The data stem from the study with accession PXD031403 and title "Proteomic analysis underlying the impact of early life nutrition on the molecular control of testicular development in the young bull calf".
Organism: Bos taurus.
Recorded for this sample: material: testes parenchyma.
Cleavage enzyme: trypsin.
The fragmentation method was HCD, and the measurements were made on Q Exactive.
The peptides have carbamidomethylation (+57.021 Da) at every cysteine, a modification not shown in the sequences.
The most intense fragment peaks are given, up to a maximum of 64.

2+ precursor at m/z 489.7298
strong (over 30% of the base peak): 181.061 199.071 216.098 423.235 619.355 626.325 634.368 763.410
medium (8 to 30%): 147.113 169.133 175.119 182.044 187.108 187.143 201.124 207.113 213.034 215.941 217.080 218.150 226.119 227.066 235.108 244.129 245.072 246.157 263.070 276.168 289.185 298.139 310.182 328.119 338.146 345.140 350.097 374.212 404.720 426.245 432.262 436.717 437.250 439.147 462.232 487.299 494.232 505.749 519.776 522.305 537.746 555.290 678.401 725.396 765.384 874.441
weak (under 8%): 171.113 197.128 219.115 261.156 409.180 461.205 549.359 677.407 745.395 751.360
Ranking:
  EDDPVFTR: 99%
Calculated mass: 977.4454 Da; Precursor mass error: -0.4 ppm; Cleavages seen: 5 of 7; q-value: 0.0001; Source protein: Proline rich coiled-coil 2C (PRRC2C, G3X6B2); Species: Bos taurus
Peaks accounted for: [(175.119, "y1"), (217.080, "a2"), (227.066, "b2-H2O"), (276.168, "y2"), (310.182, "y5 2+"), (423.235, "y3"), (439.147, "b4-H2O"), (522.305, "y4"), (619.355, "y5")]